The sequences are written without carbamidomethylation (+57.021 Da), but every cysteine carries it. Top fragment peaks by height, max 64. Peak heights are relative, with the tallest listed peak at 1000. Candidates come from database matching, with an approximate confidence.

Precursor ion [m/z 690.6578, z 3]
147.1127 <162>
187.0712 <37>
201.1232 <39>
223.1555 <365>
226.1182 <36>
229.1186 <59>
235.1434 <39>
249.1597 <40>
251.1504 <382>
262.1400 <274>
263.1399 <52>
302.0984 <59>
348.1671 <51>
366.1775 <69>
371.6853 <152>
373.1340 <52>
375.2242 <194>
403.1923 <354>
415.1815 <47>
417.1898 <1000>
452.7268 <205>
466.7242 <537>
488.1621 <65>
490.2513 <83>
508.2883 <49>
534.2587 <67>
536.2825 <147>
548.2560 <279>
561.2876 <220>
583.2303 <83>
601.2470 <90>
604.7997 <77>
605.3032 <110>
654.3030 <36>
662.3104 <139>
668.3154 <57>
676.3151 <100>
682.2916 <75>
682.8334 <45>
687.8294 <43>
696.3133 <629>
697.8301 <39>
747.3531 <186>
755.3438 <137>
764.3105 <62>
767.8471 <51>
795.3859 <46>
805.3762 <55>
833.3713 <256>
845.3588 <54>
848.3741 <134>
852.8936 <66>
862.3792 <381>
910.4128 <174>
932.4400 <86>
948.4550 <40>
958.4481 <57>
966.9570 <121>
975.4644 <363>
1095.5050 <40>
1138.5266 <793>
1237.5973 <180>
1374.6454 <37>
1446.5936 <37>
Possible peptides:
1. HLDGICHVYIDADADLDK 99%
Backbone bonds with an ion: 16 of 17; Source protein: Gamma-glutamyl phosphate reductase (proA, Q0K710); Position in protein: 228-245; Residues the ladder does not order: G4-I5
Fragment ions: 147.1127 = y1, 187.0712 = int. DA, 201.1232 = int. LD-CO, 223.1555 = a2, 229.1186 = int. LD, 235.1434 = int. VY-CO, 251.1504 = b2, 262.1400 = y2, 263.1399 = int. VY, 302.0984 = int. DAD, 348.1671 = b3-H2O, 366.1775 = b3, 373.1340 = int. DADA, 375.2242 = y3, 415.1815 = int. IDAD, 417.1898 = b7++, 466.7242 = b8++, 490.2513 = y4, 508.2883 = a5, 536.2825 = b5, 548.2560 = b9++, 561.2876 = y5, 604.7997 = b10++, 605.3032 = b10++ isotope, 662.3104 = b11++, 668.3154 = a6, 676.3151 = y6, 687.8294 = y12++, 696.3133 = b6, 697.8301 = b12++, 747.3531 = y7, 755.3438 = b13++, 767.8471 = y13++, 805.3762 = a7, 833.3713 = b7, 845.3588 = y8-NH3, 848.3741 = b15++, 852.8936 = y15++, 862.3792 = y8, 910.4128 = y16++, 932.4400 = b8, 966.9570 = y17++, 975.4644 = y9, 1095.5050 = b9, 1138.5266 = y10, 1237.5973 = y11, 1374.6454 = y12

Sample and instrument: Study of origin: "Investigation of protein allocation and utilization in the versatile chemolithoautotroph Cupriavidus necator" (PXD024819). Organism(s): Cupriavidus necator H16. Protein digestion was performed with trypsin. Acquisition details: instrument Q Exactive HF, fragmentation HCD.